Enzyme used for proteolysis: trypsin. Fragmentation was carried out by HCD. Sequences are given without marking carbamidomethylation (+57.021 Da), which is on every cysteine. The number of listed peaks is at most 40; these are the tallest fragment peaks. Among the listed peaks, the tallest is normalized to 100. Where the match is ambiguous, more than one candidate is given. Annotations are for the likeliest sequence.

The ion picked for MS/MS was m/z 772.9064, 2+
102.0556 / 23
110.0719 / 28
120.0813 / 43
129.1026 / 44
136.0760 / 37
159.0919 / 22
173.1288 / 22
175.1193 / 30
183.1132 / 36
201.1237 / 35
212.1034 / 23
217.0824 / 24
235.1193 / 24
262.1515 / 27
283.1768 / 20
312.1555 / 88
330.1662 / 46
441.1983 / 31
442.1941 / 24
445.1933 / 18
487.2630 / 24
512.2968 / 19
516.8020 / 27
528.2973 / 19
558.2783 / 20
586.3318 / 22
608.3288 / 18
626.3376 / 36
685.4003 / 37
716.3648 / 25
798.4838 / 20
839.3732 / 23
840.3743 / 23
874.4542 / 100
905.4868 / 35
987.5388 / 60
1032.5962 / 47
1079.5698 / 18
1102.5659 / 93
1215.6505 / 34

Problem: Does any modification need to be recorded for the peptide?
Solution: Nope.

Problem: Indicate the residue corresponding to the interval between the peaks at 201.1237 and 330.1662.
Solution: The interval measures 129.0425 and matches glutamate (E), residue mass 129.0426.

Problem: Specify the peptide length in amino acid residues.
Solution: Residues: 13.

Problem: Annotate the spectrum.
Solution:
102.0556  E immonium
110.0719  H immonium
120.0813  F immonium
173.1288  a2
175.1193  y1
183.1132  b2-H2O
201.1237  b2
217.0824  int(SE)
262.1515  y2
312.1555  b3-H2O
330.1662  b3
445.1933  int(SELD)
512.2968  y4
558.2783  b5
608.3288  y10++
626.3376  y5
716.3648  y12++
874.4542  y7
987.5388  y8
1102.5659  y9
1215.6505  y10

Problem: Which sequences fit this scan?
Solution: {"LSELDLTFNHLSR": "very strong"}

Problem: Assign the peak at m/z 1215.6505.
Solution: The m/z 1215.6505 peak is y10, meaning the last 10 residues (LDLTFNHLSR), charge 1+.

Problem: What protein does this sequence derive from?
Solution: Leucine-rich repeats and immunoglobulin-like domains protein 3 (LRIG3, Q6UXM1), residues 313 to 325.